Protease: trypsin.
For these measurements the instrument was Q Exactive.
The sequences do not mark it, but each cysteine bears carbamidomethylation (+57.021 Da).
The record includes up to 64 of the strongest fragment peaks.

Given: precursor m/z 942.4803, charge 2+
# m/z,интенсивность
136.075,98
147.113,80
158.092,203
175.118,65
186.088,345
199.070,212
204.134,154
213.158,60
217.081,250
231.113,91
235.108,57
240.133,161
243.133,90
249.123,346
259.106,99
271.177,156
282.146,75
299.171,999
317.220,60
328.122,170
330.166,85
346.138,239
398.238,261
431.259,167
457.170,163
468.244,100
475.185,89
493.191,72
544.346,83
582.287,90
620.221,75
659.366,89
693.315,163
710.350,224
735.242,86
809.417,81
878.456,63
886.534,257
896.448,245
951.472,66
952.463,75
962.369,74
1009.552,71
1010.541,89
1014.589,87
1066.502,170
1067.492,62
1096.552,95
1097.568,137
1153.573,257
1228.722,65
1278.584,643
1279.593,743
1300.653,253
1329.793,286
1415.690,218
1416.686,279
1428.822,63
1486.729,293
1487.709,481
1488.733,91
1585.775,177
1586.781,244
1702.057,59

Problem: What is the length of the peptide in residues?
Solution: It has 18 residues.

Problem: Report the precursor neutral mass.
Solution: 1882.946 Da [(m/z − 1.00728) × 2].

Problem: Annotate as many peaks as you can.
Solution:
y1 147.113
y4 468.244
y5 582.287
y6 710.350
y7 809.417
y8 896.448
y10 1096.552
y11 1153.573
y12 1300.653
y13 1415.690
y14 1486.729
y15 1585.775
b2 186.088
b3 299.171
b4 398.238
b14 1416.686
y6-NH3 693.315
b3-NH3 282.146
a2 158.092
a3 271.177
internal LV 213.158
internal SF 235.108
y15 13C 1586.781

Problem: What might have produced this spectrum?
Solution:
1. NALVADFGSLSVQNSFSK (confidence 99%)

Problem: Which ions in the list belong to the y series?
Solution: y1, y4, y5, y6, y7, y8, y10, y11, y12, y13, y14 and y15.

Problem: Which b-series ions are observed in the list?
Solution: b2, b3, b4 and b14.

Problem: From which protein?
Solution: VPS13A_C (MEDL_35130, A0A8S3SSJ1), residues 592 to 609.